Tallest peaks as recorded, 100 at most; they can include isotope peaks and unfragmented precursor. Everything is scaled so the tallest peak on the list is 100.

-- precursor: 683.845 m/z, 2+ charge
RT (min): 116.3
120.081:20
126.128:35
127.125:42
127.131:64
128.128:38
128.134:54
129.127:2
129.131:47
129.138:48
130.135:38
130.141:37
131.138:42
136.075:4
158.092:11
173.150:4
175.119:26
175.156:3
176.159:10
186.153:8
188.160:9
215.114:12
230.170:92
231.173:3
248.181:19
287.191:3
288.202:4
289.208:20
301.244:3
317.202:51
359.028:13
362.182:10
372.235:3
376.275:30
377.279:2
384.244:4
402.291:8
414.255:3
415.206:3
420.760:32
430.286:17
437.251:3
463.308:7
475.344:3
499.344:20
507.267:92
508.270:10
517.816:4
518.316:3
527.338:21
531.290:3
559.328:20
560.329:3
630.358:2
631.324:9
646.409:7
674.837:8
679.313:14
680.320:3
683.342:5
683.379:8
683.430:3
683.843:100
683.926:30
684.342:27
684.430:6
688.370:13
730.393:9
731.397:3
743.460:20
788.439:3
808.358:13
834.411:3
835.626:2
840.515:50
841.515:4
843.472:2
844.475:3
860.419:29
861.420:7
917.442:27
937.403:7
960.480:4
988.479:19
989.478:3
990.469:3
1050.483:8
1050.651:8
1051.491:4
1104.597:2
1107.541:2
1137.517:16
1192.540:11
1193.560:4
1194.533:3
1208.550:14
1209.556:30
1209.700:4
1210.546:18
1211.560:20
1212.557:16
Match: (+229.16)-SIEEGDGAFGR - 99%
Formula: C55[13C]4H92N15[15N]O21
Calculated mass: 1365.6727 Da
Cleavages seen: 8 of 10
From protein: GRB10-interacting GYF protein 1 (GIGYF1, O75420)
Protein's organism: Homo sapiens
Observed mass: 1365.675 Da
Residues whose order the peaks leave open: G5-D6, F9-G10
Fragment assignments: parent++ (683.843) | y(5)+ (507.267) | intact tag (230.170) | tag reporter (127.131) | tag reporter (128.134) | b(1)+ (317.202) | tag reporter (129.138) | tag reporter (129.131) | tag reporter (127.125) | tag reporter (131.138) | tag reporter (130.135) | tag reporter (128.128) | tag reporter (130.141) | tag reporter (126.128) | b(6)+ (860.419) | b(7)+ (917.442) | parent++ iso1 (684.342) | y(1)+ (175.119) | b(3)+ (559.328) | a(1)+ (289.208) | imm. F (120.081) | b(8)+ (988.479) | b(2)+ (430.286) | y(7)+ (679.313) | b(4)+ (688.370) | y(8)+ (808.358) | y(2)-NH3+ (215.114) | y(1)-NH3+ (158.092) | y(5)+ iso1 (508.270) | y(3)-NH3+ (362.182) | y(10)+ (1050.483) | a(2)+ (402.291) | parent-H2O++ (674.837) | b(6)+ iso1 (861.420) | y(9)+ (937.403) | y(10)+ iso1 (1051.491) | a(8)+ (960.480) | b(8)+ iso1 (989.478) | y(7)+ iso1 (680.320) | b(3)+ iso1 (560.329) | intact tag iso1 (231.173) | tag reporter (129.127)

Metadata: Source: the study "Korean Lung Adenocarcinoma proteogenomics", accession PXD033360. The sample was obtained from Homo sapiens. Experimental condition: material: lung tissue; clinical group: never-smoker lung adenocarcinoma without EGFR or ALK alteration; extract: tryptic peptides, high-pH reversed-phase fraction, global proteome; fraction: 12. Proteolysis: trypsin. Note that the data were acquired on Q Exactive with HCD fragmentation.